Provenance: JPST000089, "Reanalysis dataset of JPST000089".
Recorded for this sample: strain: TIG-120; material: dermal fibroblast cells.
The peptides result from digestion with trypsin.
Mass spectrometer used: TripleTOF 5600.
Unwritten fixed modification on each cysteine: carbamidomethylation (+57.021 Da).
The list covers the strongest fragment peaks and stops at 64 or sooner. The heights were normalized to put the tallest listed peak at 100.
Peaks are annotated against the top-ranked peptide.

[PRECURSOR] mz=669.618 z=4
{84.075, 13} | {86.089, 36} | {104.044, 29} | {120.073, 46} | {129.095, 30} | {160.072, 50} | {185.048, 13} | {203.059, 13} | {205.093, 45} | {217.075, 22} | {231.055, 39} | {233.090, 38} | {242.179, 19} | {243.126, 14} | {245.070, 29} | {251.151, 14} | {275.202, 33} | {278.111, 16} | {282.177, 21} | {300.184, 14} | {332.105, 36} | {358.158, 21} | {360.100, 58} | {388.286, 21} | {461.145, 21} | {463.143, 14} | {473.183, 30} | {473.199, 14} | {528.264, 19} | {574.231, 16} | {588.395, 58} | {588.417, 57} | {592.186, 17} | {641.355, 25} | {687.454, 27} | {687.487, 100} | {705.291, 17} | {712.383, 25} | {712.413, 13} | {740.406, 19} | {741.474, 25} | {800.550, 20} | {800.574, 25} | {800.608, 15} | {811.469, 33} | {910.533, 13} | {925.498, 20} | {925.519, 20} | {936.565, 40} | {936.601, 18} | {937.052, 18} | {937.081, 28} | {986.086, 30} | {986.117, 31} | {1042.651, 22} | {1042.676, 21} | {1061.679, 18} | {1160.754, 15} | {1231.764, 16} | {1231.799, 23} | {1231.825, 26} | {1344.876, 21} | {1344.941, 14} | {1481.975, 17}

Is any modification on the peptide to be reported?
Modifications to report: none.

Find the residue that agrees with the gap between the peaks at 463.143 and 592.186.
The match is glutamate (E): gap 129.043, residue mass 129.043.

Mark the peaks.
[(388.286, "y3"), (588.417, "y5"), (687.487, "y6"), (800.550, "y7"), (1061.679, "y9"), (1160.754, "y10"), (1231.764, "y11"), (1344.876, "y12"), (741.474, "y13++"), (936.565, "y16++"), (986.086, "y17++"), (1042.651, "y18++"), (463.143, "b4"), (592.186, "b5"), (705.291, "b6")]

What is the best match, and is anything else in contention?
MTDDELVYNIHLAVNFLVSLLKK [0.99]

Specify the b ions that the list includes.
b4, b5 and b6.

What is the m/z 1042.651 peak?
The ion observed at m/z 1042.651 is y18++. It represents the last 18 residues (LVYNIHLAVNFLVSLLKK), charge 2+.

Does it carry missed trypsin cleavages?
1, on the C-terminal side of K22.